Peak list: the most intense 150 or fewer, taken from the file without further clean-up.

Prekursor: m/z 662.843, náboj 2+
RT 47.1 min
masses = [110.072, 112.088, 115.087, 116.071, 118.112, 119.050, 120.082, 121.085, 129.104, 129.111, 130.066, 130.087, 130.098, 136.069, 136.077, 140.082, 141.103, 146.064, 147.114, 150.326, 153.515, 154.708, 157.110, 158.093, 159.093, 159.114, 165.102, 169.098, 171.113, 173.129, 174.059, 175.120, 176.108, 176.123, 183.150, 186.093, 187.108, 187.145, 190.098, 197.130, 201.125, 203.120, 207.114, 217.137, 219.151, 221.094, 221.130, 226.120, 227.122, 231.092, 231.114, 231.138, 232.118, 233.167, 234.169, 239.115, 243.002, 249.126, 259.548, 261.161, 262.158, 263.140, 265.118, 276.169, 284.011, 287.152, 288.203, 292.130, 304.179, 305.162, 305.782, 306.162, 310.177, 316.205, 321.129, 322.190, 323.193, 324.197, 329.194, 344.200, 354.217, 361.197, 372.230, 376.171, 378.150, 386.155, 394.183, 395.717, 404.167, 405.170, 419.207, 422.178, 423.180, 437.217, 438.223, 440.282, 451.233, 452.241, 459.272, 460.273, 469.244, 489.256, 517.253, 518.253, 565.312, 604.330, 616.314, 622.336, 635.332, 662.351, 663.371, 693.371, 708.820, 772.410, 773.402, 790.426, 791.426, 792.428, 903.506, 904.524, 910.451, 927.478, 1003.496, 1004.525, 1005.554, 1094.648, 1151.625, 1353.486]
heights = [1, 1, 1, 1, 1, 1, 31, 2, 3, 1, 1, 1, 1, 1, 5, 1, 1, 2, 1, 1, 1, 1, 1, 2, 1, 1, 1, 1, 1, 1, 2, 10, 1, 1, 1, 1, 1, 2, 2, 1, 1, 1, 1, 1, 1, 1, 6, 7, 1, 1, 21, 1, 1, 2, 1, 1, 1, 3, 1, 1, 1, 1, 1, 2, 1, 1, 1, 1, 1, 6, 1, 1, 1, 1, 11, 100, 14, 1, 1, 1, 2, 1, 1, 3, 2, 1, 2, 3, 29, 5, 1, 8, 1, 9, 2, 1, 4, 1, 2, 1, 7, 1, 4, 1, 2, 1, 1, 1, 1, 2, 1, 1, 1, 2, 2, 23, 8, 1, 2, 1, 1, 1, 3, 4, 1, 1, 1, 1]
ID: (ac)-MFTLPQKDFR (firm)
Calculated mass: 1323.6645 Da | Organism: Homo sapiens | Residues whose order the peaks leave open: none
Peak annotations:
175.120,y1+
322.190,y2+
437.217,y3+
565.312,y4+
693.371,y5+
790.426,y6+
395.717,y6++
903.506,y7+
1151.625,y9+
174.059,b1+
321.129,b2+
422.178,b3+
1003.496,b8+
157.110,y1-H2O+
158.093,y1-NH3+
304.179,y2-H2O+
305.162,y2-NH3+
419.207,y3-H2O+
772.410,y6-H2O+
773.402,y6-NH3+
404.167,b3-H2O+
517.253,b4-H2O+
146.064,a1+
394.183,a3+
221.130,internal FT-CO
226.120,internal PQ
231.114,internal FT-H2O
249.126,internal FT
354.217,internal PQK
469.244,internal PQKD
616.314,internal PQKDF
112.088,imm. R-NH3
120.082,imm. F
121.085,imm. F iso1
176.123,y1+ iso1
227.122,internal PQ iso1
232.118,internal FT-H2O iso1
323.193,y2+ iso1
324.197,y2+ iso2
405.170,b3-H2O+ iso1
423.180,b3+ iso1
438.223,y3+ iso1
518.253,b4-H2O+ iso1
791.426,y6+ iso1
792.428,y6+ iso2

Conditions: Species sampled: Homo sapiens. Proteolysis was carried out with trypsin. MS/MS fragmentation: HCD.